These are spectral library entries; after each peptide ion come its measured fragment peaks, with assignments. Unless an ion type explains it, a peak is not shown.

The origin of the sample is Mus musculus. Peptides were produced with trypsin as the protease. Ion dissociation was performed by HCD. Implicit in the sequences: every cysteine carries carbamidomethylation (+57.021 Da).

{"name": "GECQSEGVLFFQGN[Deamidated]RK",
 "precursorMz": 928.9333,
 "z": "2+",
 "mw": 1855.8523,
 "mzs": [133.0430, 159.0763, 187.0712, 289.0964, 303.2138, 319.1068, 347.1018, 376.1283, 400.2303, 418.2407, 475.1605, 475.2621, 545.1650, 562.1927, 603.3207, 673.2245, 750.3893, 829.3150, 835.9023, 847.3243, 897.4573, 920.4262, 960.4097, 993.5201, 1010.5414, 1109.6102, 1166.6310, 1295.6744, 1364.6964, 1382.7063, 1493.7440, 1510.7648],
 "intensities": [515, 109, 242, 505, 524, 71, 366, 100, 100, 183, 88, 450, 69, 114, 389, 74, 713, 94, 132, 120, 865, 90, 90, 69, 999, 191, 883, 429, 90, 710, 100, 159],
 "label": ["imm. C(cam)", "a2", "b2", "int(CQ)", "y2", "a3", "b3", "int(CQS)", "y3-H2O", "y3", "b4", "y4", "b5-NH3", "b5", "y5", "b6-H2O", "y6", "b8-H2O", "y14^2+", "b8", "y7", "prec-NH3^2+", "b9", "y8-NH3", "y8", "y9", "y10", "y11", "y12-H2O", "y12", "y13-NH3", "y13"]}
How sure: 0.99